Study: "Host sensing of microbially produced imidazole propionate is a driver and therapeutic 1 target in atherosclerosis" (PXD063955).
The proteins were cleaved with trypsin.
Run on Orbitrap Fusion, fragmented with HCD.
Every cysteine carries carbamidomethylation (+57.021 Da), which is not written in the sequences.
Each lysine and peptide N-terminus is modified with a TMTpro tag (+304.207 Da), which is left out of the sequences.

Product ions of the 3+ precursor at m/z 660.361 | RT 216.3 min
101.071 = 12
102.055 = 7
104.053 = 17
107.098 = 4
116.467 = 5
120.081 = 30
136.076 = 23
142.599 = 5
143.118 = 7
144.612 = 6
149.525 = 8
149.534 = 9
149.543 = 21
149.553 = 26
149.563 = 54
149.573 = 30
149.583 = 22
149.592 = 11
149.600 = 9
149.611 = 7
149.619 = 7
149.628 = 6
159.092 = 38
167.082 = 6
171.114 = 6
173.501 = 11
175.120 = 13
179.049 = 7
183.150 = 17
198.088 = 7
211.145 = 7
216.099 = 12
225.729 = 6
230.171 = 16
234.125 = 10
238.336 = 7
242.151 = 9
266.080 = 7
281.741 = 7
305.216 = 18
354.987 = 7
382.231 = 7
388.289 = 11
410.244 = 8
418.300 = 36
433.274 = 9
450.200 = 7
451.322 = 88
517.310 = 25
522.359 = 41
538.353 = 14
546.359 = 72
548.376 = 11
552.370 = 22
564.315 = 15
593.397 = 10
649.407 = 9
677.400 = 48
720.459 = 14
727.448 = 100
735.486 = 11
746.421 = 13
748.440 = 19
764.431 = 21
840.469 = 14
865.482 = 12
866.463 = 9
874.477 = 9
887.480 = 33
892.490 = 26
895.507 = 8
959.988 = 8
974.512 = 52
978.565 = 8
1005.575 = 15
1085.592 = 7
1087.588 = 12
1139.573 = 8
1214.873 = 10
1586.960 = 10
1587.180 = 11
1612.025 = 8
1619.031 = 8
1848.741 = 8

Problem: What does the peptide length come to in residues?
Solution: 15 amino acid residues.

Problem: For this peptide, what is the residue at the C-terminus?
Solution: Arginine, written R.

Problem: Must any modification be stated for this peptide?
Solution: No, none.

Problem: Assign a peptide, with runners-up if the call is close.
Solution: LQMSQLSCPITALGR (confidence 0.99)

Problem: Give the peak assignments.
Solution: 101.07 -> imm. Q; 104.05 -> imm. M; 175.12 -> y1; 242.15 -> internal ALG; 305.22 -> tag ion; 418.30 -> b1; 517.31 -> y5; 546.36 -> b2; 649.41 -> a3; 677.40 -> b3; 727.45 -> y7; 746.42 -> b4-H2O; 764.43 -> b4; 874.48 -> b5-H2O; 887.48 -> y8; 892.49 -> b5; 974.51 -> y9; 1005.58 -> b6; 1087.59 -> y10

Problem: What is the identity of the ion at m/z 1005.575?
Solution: At m/z 1005.575: b6, corresponding to the first 6 residues (LQMSQL), charge 1+.

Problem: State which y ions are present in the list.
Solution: y1, y5, y7, y8, y9 and y10.

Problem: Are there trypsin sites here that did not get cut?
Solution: Missed cleavages: none.

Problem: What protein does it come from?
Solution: DEAH (Asp-Glu-Ala-His) box polypeptide 37 (Dhx37, Q6NZL1), residues 752 to 766.